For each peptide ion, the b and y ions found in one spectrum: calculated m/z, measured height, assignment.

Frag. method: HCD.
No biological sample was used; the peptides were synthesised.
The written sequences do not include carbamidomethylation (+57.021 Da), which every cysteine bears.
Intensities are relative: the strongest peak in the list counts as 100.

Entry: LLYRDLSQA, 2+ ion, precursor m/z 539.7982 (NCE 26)
218.114	18	y2
227.175	47	b2
305.146	11	y3
331.187	2	b5²⁺
387.729	4	b6²⁺
431.245	8	b7²⁺
483.256	2	y8²⁺
495.274	6	b8²⁺
546.340	5	b4
661.367	15	b5
689.358	10	y6
774.451	55	b6
852.421	100	y7
861.483	79	b7
965.505	19	y8
989.541	11	b8

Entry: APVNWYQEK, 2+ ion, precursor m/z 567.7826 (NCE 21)
147.113	1	y1
169.097	2	b2
268.166	2	b3
276.155	1	y2
382.208	1	b4
404.214	1	y3
483.738	1	y7²⁺
532.264	11	y8²⁺
567.277	5	y4
568.288	100	b5
731.351	1	b6
753.357	2	y5
859.410	1	b7
867.400	5	y6
966.468	3	y7
988.452	1	b8
1063.521	1	y8

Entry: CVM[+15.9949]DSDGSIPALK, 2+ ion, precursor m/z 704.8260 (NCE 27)
147.113	14	y1
260.106	37	b2
260.197	8	y2
331.234	4	y3
407.142	19	b3
428.287	100	y4
522.169	10	b4
541.371	5	y5
575.276	10	y11²⁺
609.201	5	b5
624.811	4	y12²⁺
628.403	3	y6
685.424	17	y7
724.228	4	b6
781.249	2	b7
800.451	16	y8
868.281	5	b8
887.483	18	y9
981.365	6	b9
1002.510	30	y10
1149.546	49	y11
1262.539	1	b12

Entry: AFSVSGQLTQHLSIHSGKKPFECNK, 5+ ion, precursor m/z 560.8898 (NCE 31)
147.113	48	y1
219.113	39	b2
261.156	8	y2
306.145	16	b3
397.679	9	y6²⁺
421.186	8	y3
444.556	7	y11³⁺
511.261	12	y13³⁺
549.267	12	b6
554.284	9	y9²⁺
584.301	11	b17³⁺
594.642	10	y15³⁺
597.800	17	y10²⁺
637.328	7	y16³⁺
666.330	19	y11²⁺
671.011	24	y17³⁺
708.705	24	y18³⁺
735.391	15	b14²⁺
751.392	11	y19³⁺
766.388	22	y13²⁺
770.399	30	y20³⁺
790.409	9	b8
799.409	100	y21³⁺
822.930	15	y14²⁺
891.457	24	b9
891.459	24	y15²⁺
910.466	7	y24³⁺
1006.013	17	y17²⁺
1062.555	10	y18²⁺

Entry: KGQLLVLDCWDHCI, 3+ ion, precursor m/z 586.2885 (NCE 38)
132.102	12	y1
186.124	7	b2
270.679	3	b5²⁺
292.133	36	y2
314.182	22	b3
427.266	69	b4
429.191	60	y3
445.668	3	y6²⁺
540.350	100	b5
544.218	35	y4
639.419	95	b6
730.298	23	y5
752.503	10	b7
867.530	11	b8
890.328	16	y6
1005.355	24	y7
1027.560	1	b9
1118.439	6	y8

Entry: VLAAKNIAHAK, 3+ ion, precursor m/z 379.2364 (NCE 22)
147.113	2	y1
178.108	1	y3²⁺
213.160	12	b2
213.627	1	y4²⁺
218.150	2	y2
270.169	1	y5²⁺
284.197	1	b3
355.209	2	y3
355.732	1	b7²⁺
391.238	6	y7²⁺
426.246	4	y4
426.756	9	y8²⁺
459.780	1	b9²⁺
462.275	100	y9²⁺
483.329	1	b5
518.817	45	y10²⁺
539.330	2	y5
597.372	1	b6
653.373	6	y6
710.456	1	b7
781.468	2	y7
852.505	1	y8

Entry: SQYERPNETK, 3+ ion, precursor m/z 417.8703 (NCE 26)
147.113	6	y1
216.098	18	b2
248.160	16	y2
294.653	1	y5²⁺
332.656	1	b5²⁺
372.704	6	y6²⁺
377.203	1	y3
379.161	1	b3
381.182	1	b6²⁺
437.225	11	y7²⁺
491.246	1	y4
518.757	100	y8²⁺
582.786	5	y9²⁺
588.299	4	y5
664.305	1	b5
744.400	1	y6
761.358	2	b6

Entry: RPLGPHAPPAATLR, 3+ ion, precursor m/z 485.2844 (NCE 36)
175.119	10	y1
254.161	1	b2
261.163	5	b5²⁺
288.203	2	y2
314.692	36	y6²⁺
329.693	50	b6²⁺
363.219	39	y7²⁺
365.211	11	b7²⁺
367.245	2	b3
389.251	3	y3
413.738	1	b8²⁺
424.267	54	b4
460.288	13	y4
467.267	1	y9²⁺
521.319	22	b5
531.325	25	y5
533.301	2	b11²⁺
628.378	100	y6
640.367	2	b13²⁺
658.378	21	b6
725.430	68	y7
729.415	24	b7
796.468	11	y8
933.526	2	y9